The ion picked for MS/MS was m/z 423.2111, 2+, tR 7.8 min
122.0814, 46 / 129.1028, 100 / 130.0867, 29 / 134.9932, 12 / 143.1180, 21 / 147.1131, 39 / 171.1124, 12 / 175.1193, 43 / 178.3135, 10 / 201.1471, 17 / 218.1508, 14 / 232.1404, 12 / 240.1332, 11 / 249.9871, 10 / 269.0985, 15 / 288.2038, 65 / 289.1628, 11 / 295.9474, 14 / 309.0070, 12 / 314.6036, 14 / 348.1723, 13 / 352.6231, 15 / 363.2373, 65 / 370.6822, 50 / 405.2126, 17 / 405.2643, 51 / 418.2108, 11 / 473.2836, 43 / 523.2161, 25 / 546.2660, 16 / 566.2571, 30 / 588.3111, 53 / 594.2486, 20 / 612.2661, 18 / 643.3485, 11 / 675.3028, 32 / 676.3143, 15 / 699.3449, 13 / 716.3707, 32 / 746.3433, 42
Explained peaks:
y1 +R: 175.1193
y2 +N: 289.1628
y3 +E: 418.2108
y4 +Q: 546.2660
y5 +E: 675.3028
y6 +A: 746.3433
b2 +VA: 171.1124
a2: 143.1180
Top candidate: VAEQENR 99%
Formula: C33H56N12O14; Precursor error: +4.4 ppm; Explained intensity: 17%; Backbone bonds with an ion: 6 of 6; Residues whose order the peaks leave open: none

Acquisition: Proteins were proteolysed with trypsin. Tandem mass spectra were obtained on Orbitrap Fusion Lumos by means of HCD fragmentation.